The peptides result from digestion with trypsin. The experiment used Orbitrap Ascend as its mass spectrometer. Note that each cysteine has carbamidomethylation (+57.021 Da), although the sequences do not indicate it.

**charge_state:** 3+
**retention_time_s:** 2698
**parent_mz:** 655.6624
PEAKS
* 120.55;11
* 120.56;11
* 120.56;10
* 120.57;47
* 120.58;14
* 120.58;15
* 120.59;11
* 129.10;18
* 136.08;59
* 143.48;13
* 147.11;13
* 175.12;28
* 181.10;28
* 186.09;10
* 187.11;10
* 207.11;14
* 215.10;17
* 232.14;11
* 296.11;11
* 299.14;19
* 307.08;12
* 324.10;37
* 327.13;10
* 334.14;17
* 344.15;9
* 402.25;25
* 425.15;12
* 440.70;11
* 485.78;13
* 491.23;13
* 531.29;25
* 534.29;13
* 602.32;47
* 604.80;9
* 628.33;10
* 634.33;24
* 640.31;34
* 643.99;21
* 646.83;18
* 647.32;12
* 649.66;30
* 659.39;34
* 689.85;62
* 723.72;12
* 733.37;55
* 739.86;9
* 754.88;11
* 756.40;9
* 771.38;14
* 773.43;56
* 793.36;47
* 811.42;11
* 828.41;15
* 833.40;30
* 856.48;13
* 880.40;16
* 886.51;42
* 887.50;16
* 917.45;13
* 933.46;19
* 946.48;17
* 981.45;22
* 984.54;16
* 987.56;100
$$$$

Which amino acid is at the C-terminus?
Arginine [R].

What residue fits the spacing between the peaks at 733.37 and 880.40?
A gap of 147.03 fits methionine (M) with oxidation, residue mass 147.04.

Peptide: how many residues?
17 residues in total.

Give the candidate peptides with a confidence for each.
VDELKGTLQTM(ox)MAENIR
Estimated confidence: 98%
Alternatives: none

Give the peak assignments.
175.12 y(1), 402.25 y(3), 531.29 y(4), 602.32 y(5), 733.37 y(6), 880.40 y(7), 440.70 y(7)++, 981.45 y(8), 491.23 y(8)++, 754.88 y(13)++, 811.42 y(14)++, 933.46 y(16)++, 215.10 b(2), 344.15 b(3), 856.48 b(8), 984.54 b(9), 917.45 y(8)-CH4SO, 534.29 b(10)-H2O++, 187.11 a(2), 634.33 prec-CH4SO+++, 649.66 prec-H2O+++

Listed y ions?
y1, y3, y4, y5, y6, y7, y8, y13, y14 and y16.

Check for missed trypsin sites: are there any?
The count is 1, after K5.

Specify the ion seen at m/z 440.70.
The peak at m/z 440.70 belongs to y(7)++, i.e. the last 7 residues (MMAENIR), charge 2+.